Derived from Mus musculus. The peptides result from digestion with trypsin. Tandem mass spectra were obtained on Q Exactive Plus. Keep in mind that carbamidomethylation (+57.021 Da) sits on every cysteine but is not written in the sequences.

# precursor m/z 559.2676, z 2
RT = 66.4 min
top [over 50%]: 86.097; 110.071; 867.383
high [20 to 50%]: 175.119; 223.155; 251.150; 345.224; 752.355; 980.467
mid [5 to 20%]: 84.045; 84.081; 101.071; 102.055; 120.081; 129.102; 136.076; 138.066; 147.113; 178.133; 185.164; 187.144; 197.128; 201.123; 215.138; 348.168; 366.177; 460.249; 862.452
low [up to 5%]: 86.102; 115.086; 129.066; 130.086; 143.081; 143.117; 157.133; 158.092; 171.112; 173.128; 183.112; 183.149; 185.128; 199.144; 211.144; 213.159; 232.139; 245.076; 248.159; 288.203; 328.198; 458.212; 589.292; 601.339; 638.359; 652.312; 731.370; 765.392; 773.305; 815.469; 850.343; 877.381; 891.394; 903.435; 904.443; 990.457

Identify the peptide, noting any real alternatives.
HLDYEDLGR (99%)

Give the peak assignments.
imm. E-H2O at 84.045, imm. L/I at 86.097, imm. E at 102.055, imm. H at 110.071, imm. Y at 136.076, LG-CO internal at 143.117, y1-NH3 at 158.092, LG internal at 171.112, y1 at 175.119, a2 at 223.155, y2 at 232.139, ED internal at 245.076, b2 at 251.150, y3-NH3 at 328.198, y3 at 345.224, b3-H2O at 348.168, b3 at 366.177, y4 at 460.249, y5 at 589.292, y6 at 752.355, b6 at 773.305, y7 at 867.383, y8 at 980.467

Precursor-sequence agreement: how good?
A theoretical m/z of 559.2673 puts the error at +0.6 ppm.

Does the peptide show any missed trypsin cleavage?
Zero.

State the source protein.
Cholesterol 24-hydroxylase (Cyp46a1, Q9WVK8), residues 341 to 349.